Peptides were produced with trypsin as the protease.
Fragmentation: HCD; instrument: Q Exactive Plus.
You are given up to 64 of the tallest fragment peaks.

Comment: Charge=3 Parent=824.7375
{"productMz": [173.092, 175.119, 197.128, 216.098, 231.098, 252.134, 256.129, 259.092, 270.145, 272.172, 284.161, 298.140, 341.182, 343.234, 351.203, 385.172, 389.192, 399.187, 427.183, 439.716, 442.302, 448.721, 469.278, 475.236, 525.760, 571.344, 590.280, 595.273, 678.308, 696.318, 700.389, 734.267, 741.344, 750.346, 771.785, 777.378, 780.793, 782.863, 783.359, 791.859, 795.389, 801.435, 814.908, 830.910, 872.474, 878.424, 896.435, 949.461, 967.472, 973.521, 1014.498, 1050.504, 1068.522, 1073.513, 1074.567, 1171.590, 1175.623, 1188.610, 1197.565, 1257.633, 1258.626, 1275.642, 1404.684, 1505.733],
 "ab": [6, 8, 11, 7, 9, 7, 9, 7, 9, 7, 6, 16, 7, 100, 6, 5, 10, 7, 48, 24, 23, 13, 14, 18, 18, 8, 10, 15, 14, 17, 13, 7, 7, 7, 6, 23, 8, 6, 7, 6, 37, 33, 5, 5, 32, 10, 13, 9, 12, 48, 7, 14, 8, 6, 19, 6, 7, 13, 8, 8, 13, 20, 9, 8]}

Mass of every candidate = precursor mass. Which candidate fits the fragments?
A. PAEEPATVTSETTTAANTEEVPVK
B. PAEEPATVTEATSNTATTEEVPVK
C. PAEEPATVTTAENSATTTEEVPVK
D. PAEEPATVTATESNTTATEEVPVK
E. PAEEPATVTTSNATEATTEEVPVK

Answer: D (PAEEPATVTATESNTTATEEVPVK).

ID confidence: 99%
Ion assignments:
int AT: 173.092
int VP: 197.128
int NT: 216.098
int TE: 231.098
int EE: 259.092
a(3): 270.145
b(3): 298.140
y(3): 343.234
a(4): 399.187
b(4): 427.183
y(4): 442.302
y(5): 571.344
b(6): 595.273
b(7)-H2O: 678.308
b(7): 696.318
y(6): 700.389
b(8)-H2O: 777.378
b(8): 795.389
y(7): 801.435
y(8): 872.474
b(9)-H2O: 878.424
b(9): 896.435
b(10)-H2O: 949.461
b(10): 967.472
y(9): 973.521
b(11)-H2O: 1050.504
b(11): 1068.522
y(10): 1074.567
y(11)-NH3: 1171.590
y(11): 1188.610
b(12): 1197.565
y(12)-H2O: 1257.633
y(12)-NH3: 1258.626
y(12): 1275.642
y(13): 1404.684
y(14): 1505.733